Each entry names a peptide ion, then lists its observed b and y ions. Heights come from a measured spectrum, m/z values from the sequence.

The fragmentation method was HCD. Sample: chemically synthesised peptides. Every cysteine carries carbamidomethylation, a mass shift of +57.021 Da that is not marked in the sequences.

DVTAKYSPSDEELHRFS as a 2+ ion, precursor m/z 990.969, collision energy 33
215.103 / 69 <b2>
316.150 / 54 <b3>
387.187 / 29 <b4>
409.219 / 16 <y3>
546.278 / 18 <y4>
608.783 / 13 <y10(2+)>
659.362 / 28 <y5>
678.346 / 47 <b6>
765.378 / 22 <b7>
797.878 / 22 <y13(2+)>
833.397 / 30 <y14(2+)>
917.448 / 45 <y7>
933.455 / 16 <y16(2+)>
1216.559 / 100 <y10>
1303.591 / 85 <y11>
1466.655 / 34 <y12>

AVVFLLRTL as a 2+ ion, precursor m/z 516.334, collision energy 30
132.102 / 6 <y1>
171.113 / 59 <b2>
233.150 / 2 <y2>
270.181 / 21 <b3>
381.747 / 4 <y6(2+)>
389.251 / 16 <y3>
417.250 / 3 <b4>
502.335 / 39 <y4>
530.334 / 2 <b5>
615.419 / 57 <y5>
762.487 / 100 <y6>
799.519 / 4 <b7>
861.556 / 47 <y7>

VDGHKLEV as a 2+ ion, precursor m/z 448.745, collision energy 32
118.086 / 43 <y1>
215.103 / 43 <b2>
247.129 / 5 <y2>
272.124 / 5 <b3>
313.187 / 21 <y5(2+)>
325.685 / 3 <b6(2+)>
341.698 / 61 <y6(2+)>
360.213 / 3 <y3>
390.206 / 39 <b7(2+)>
399.211 / 100 <y7(2+)>
409.183 / 17 <b4>
488.308 / 56 <y4>
537.278 / 24 <b5>
625.367 / 21 <y5>
650.362 / 26 <b6>
682.388 / 46 <y6>
779.405 / 41 <b7>
797.415 / 79 <y7>

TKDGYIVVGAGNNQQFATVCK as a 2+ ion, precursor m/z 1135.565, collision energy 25
147.113 / 5 <y1>
230.150 / 6 <b2>
307.143 / 51 <y2>
345.177 / 8 <b3>
406.212 / 16 <y3>
507.260 / 24 <y4>
565.262 / 16 <b5>
578.297 / 15 <y5>
678.346 / 49 <b6>
725.365 / 14 <y6>
777.414 / 67 <b7>
853.424 / 8 <y7>
876.483 / 90 <b8>
932.963 / 7 <b18(2+)>
933.504 / 14 <b9>
963.481 / 7 <y18(2+)>
981.482 / 5 <y8>
982.497 / 4 <b19(2+)>
1004.541 / 28 <b10>
1061.563 / 8 <b11>
1062.513 / 4 <b20(2+)>
1095.525 / 4 <y9>
1175.605 / 4 <b12>
1209.568 / 7 <y10>
1266.590 / 38 <y11>
1289.648 / 3 <b13>
1337.627 / 14 <y12>
1394.648 / 100 <y13>
1417.707 / 4 <b14>
1493.717 / 51 <y14>
1545.766 / 5 <b15>
1592.785 / 34 <y15>
1692.834 / 5 <b16>
1705.869 / 13 <y16>
1763.871 / 8 <b17>
1864.919 / 4 <b18>
1963.987 / 6 <b19>

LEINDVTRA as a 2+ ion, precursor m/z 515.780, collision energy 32
243.134 / 67 <b2>
246.156 / 3 <y2>
347.204 / 14 <y3>
356.218 / 3 <b3>
394.717 / 2 <y7(2+)>
446.272 / 23 <y4>
561.299 / 27 <y5>
675.342 / 84 <y6>
788.426 / 100 <y7>
917.469 / 25 <y8>

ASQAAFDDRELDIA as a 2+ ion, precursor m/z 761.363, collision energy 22
159.076 / 2 <b2>
203.139 / 14 <y2>
287.135 / 9 <b3>
318.166 / 6 <y3>
358.172 / 21 <b4>
429.209 / 18 <b5>
431.250 / 1 <y4>
546.241 / 3 <b10(2+)>
576.278 / 6 <b6>
602.783 / 4 <b11(2+)>
660.297 / 100 <b12(2+)>
682.328 / 8 <y12(2+)>
691.305 / 2 <b7>
716.394 / 2 <y6>
716.839 / 39 <b13(2+)>
725.844 / 2 <y13(2+)>
831.421 / 5 <y7>
946.448 / 14 <y8>
962.433 / 6 <b9>
1091.475 / 4 <b10>
1093.516 / 26 <y9>
1164.553 / 21 <y10>
1204.559 / 13 <b11>
1235.590 / 14 <y11>
1319.586 / 32 <b12>

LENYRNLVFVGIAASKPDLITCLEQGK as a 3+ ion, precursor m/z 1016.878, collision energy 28
147.113 / 6 <y1>
204.134 / 12 <y2>
332.193 / 12 <y3>
461.235 / 12 <y4>
624.840 / 6 <b10(2+)>
653.351 / 25 <b11(2+)>
701.374 / 6 <y12(2+)>
709.893 / 6 <b12(2+)>
745.412 / 12 <b13(2+)>
780.930 / 6 <b14(2+)>
815.927 / 6 <y15(2+)>
835.398 / 12 <y7>
903.468 / 6 <b7>
1002.537 / 31 <b8>
1061.566 / 6 <y9>
1149.605 / 12 <b9>
1248.674 / 19 <b10>
1273.646 / 100 <y11>
1305.695 / 19 <b11>
1401.741 / 6 <y12>
1418.779 / 12 <b12>
1488.773 / 6 <y13>
1489.816 / 12 <b13>
1559.810 / 6 <y14>
1560.853 / 12 <b14>
1630.847 / 6 <y15>
1647.885 / 12 <b15>

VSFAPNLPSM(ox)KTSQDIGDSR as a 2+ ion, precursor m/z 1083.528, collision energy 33
175.119 / 8 <y1>
187.108 / 7 <b2>
262.151 / 91 <y2>
334.176 / 25 <b3>
405.213 / 23 <b4>
434.199 / 18 <y4>
547.283 / 54 <y5>
616.309 / 8 <b6>
662.310 / 10 <y6>
719.336 / 26 <y13(2+)>
729.393 / 19 <b7>
775.878 / 12 <y14(2+)>
790.369 / 6 <y7>
832.899 / 3 <y15(2+)>
877.401 / 16 <y8>
881.425 / 100 <y16(2+)>
916.944 / 21 <y17(2+)>
978.449 / 28 <y9>
990.478 / 11 <y18(2+)>
1033.994 / 7 <y19(2+)>
1106.544 / 12 <y10>
1340.611 / 3 <y12>
1437.664 / 63 <y13>
1550.748 / 2 <y14>
1619.773 / 2 <b15>
1761.844 / 8 <y16>

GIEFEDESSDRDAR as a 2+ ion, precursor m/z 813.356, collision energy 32
171.113 / 9 <b2>
175.119 / 10 <y1>
246.156 / 100 <y2>
300.155 / 8 <b3>
361.183 / 6 <y3>
403.691 / 5 <y7(2+)>
447.224 / 1 <b4>
468.212 / 30 <y8(2+)>
517.284 / 12 <y4>
525.726 / 8 <y9(2+)>
576.266 / 1 <b5>
663.781 / 13 <y11(2+)>
691.293 / 3 <b6>
728.303 / 4 <y12(2+)>
784.845 / 1 <y13(2+)>
806.375 / 3 <y7>
935.418 / 3 <y8>
1050.445 / 1 <y9>
1109.427 / 2 <b10>
1265.528 / 2 <b11>
1380.555 / 38 <b12>
1451.592 / 2 <b13>

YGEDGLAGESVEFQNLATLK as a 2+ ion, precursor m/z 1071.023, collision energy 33
147.113 / 32 <y1>
221.092 / 45 <b2>
260.197 / 26 <y2>
350.135 / 55 <b3>
361.245 / 58 <y3>
432.282 / 74 <y4>
465.162 / 55 <b4>
522.183 / 11 <b5>
545.366 / 29 <y5>
635.267 / 34 <b6>
659.409 / 68 <y6>
706.304 / 24 <b7>
787.467 / 34 <y7>
892.368 / 11 <b9>
934.536 / 68 <y8>
1063.578 / 87 <y9>
1162.647 / 26 <y10>
1249.679 / 74 <y11>
1378.721 / 24 <y12>
1435.743 / 100 <y13>
1506.780 / 53 <y14>

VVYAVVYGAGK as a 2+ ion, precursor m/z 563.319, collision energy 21
199.144 / 44 <b2>
204.134 / 2 <y2>
332.193 / 5 <y4>
362.207 / 11 <b3>
433.245 / 14 <b4>
464.250 / 24 <y9(2+)>
495.256 / 9 <y5>
513.785 / 2 <y10(2+)>
532.313 / 8 <b5>
594.325 / 20 <y6>
631.381 / 3 <b6>
693.393 / 26 <y7>
764.430 / 23 <y8>
794.445 / 2 <b7>
927.493 / 100 <y9>
1026.562 / 4 <y10>

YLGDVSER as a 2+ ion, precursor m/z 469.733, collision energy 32
175.119 / 7 <y1>
277.155 / 6 <b2>
391.194 / 6 <y3>
490.262 / 30 <y4>
605.289 / 6 <y5>
662.310 / 100 <y6>
775.394 / 21 <y7>